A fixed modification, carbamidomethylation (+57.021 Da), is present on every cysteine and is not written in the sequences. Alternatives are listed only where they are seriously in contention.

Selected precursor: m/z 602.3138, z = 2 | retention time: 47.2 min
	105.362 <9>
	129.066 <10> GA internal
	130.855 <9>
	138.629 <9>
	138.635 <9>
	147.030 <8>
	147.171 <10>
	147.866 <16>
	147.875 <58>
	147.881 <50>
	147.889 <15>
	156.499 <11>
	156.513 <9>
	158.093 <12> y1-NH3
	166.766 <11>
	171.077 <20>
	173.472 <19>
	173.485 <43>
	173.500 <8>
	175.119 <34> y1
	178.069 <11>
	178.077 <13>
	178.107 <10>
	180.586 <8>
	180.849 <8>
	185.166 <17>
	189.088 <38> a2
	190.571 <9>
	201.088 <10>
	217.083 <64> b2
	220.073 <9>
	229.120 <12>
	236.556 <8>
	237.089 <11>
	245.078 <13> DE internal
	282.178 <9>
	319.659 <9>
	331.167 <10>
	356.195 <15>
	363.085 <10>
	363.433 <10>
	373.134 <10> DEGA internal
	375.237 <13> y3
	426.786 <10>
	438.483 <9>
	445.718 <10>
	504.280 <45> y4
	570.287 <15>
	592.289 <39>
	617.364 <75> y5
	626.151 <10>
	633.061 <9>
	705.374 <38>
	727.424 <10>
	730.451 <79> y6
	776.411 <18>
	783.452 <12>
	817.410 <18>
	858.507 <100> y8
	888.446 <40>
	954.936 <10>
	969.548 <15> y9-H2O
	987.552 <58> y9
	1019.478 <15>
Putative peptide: TDEGALLETVR
Conf.: 99%
PTMs: none
Chemical formula: C50H86N14O20
Monoisotopic mass: 1202.6143 Da
Error: -1.0 ppm
Explained intensity: 42%
Cleavages seen: 7 of 10
Source protein: MotB protein, putative (DVU_2228, Q729W9)

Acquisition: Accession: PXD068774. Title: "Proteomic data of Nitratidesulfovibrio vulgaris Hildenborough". Sample source (organism): Nitratidesulfovibrio vulgaris str. Hildenborough. Digestion protease: trypsin. Peptides were fragmented with HCD and the spectra were recorded on Orbitrap Fusion.